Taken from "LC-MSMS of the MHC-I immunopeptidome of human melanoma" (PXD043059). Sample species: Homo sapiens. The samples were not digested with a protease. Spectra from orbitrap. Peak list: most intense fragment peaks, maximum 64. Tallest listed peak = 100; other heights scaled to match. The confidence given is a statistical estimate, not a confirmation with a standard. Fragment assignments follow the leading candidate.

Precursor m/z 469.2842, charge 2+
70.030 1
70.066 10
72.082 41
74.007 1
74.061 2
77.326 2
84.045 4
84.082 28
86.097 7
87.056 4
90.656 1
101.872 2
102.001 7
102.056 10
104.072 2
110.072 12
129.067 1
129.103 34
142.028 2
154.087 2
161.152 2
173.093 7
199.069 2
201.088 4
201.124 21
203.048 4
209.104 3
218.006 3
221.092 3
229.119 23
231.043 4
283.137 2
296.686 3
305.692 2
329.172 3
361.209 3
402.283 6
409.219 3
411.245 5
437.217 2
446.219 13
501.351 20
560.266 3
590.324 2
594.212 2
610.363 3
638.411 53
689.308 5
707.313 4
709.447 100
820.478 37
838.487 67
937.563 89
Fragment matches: 402.28 is y3 | 501.35 is y4 | 638.41 is y5 | 709.45 is y6 | 838.49 is y7 | 229.12 is b2 | 437.22 is b4 | 820.48 is b7 | 201.12 is a2 | 409.22 is a4 | 937.56 is precursor | 173.09 is int. EA-CO | 201.09 is int. EA | 209.10 is int. AH | 72.08 is imm. V | 84.05 is imm. E-H2O | 84.08 is imm. K-NH3 | 102.06 is imm. E | 110.07 is imm. H
Assignment: VEAHVRKV
Probability correct: 99%
Runners-up: none
Theoretical neutral mass: 936.5505 Da
Precursor mass error: +3.6 ppm
Cleavages seen: 6 of 7
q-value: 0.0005
Stretches of unproven order: R6-K7